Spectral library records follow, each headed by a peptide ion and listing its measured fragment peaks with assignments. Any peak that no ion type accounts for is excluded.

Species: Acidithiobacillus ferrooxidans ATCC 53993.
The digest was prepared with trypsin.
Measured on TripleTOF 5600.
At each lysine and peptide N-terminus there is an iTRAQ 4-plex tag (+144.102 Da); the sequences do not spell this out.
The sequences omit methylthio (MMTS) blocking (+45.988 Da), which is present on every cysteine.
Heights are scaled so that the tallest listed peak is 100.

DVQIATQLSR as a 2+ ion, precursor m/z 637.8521
228.135:6 [internal VQ]
230.112:8 [internal TQ]
242.151:5 [internal QI]
245.121:5 [y2-NH3]
260.136:70 [b1]
331.209:18 [a2]
358.210:6 [y3-NH3]
359.206:28 [b2]
375.236:7 [y3]
414.233:7 [internal QIAT]
486.264:5 [y4-NH3]
487.264:75 [b3]
503.289:8 [y4]
572.352:6 [a4]
600.348:28 [b4]
604.335:23 [y5]
671.386:12 [b5]
675.375:60 [y6]
771.440:5 [y7-NH3]
788.461:71 [y7]
898.506:6 [y8-H2O]
899.486:20 [y8-NH3]
916.522:57 [y8]
1015.584:57 [y9]
1274.711:100 [precursor]
Conf.: 99%

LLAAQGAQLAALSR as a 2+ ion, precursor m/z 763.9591
145.111:28 [intact tag]
175.121:12 [y1]
230.199:15 [a1]
258.195:45 [b1]
371.276:24 [b2]
375.233:13 [y3]
442.316:58 [b3]
513.355:39 [b4]
517.305:20 [y5]
534.297:47 [y11-H2O^2]
613.370:13 [y6-NH3]
630.386:18 [y6]
641.406:32 [b5]
698.432:15 [b6]
758.441:17 [y7]
829.502:22 [y8]
886.512:73 [y9]
997.539:17 [y10-NH3]
1014.569:80 [y10]
1068.597:11 [y11-NH3]
1085.608:100 [y11]
1156.657:93 [y12]
1269.714:91 [y13]
1526.908:79 [precursor]
Conf.: 99%